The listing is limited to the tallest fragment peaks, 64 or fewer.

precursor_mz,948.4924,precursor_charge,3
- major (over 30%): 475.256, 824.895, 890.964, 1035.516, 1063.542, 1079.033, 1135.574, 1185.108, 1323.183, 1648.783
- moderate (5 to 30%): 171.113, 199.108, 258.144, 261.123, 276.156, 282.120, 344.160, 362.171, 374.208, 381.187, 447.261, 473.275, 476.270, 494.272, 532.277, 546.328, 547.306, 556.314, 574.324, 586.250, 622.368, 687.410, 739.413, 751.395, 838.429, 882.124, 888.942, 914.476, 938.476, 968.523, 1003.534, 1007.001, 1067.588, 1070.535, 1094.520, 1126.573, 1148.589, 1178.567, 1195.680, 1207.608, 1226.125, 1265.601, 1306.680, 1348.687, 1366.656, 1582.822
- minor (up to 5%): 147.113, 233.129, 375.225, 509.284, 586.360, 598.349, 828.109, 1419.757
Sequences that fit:
- TPYLVLSGHVKPGQTSDPQSGFATVEK (0.99)
Monoisotopic mass: 2842.4501 Da | Precursor mass error: +1.8 ppm | Matched intensity: 88% | Measured neutral mass: 2842.455 Da
Identified fragments: y1 147.113; a2 171.113; b2 199.108; int(PY-CO) 233.129; y2-H2O 258.144; int(PY) 261.123; y2 276.156; int(SGH) 282.120; b3-H2O 344.160; b3 362.171; int(PYL) 374.208; y3 375.225; int(SGHV) 381.187; a4 447.261; int(PYLV) 473.275; b4 475.256; y4 476.270; y10++ 532.277; a5 546.328; y5 547.306; b5-H2O 556.314; b5 574.324; int(PGQTSD) 586.250; int(PYLVL) 586.360; b11++ 598.349; b6 687.410; b14++ 739.413; y7 751.395; y16++ 824.895; y24+++ 828.109; y8 838.429; y17++ 888.942; b17++ 890.964; y18++ 938.476; b9 968.523; y19++ 1007.001; y20++ 1035.516; y10 1063.542; b10 1067.588; y21++ 1079.033; y22-H2O++ 1126.573; y22++ 1135.574; y11 1178.567; y23++ 1185.108; b11 1195.680; b24-H2O++ 1226.125; y12 1265.601; y25++ 1323.183; y13 1366.656; y16 1648.783

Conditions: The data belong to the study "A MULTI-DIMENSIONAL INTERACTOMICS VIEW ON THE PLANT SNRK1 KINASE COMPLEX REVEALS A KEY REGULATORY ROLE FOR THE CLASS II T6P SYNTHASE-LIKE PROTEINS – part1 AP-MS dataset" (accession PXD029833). The sample originates from Arabidopsis thaliana. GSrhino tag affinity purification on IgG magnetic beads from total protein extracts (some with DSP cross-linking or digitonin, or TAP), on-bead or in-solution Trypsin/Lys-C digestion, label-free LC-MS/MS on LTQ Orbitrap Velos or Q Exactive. The digestion used trypsin.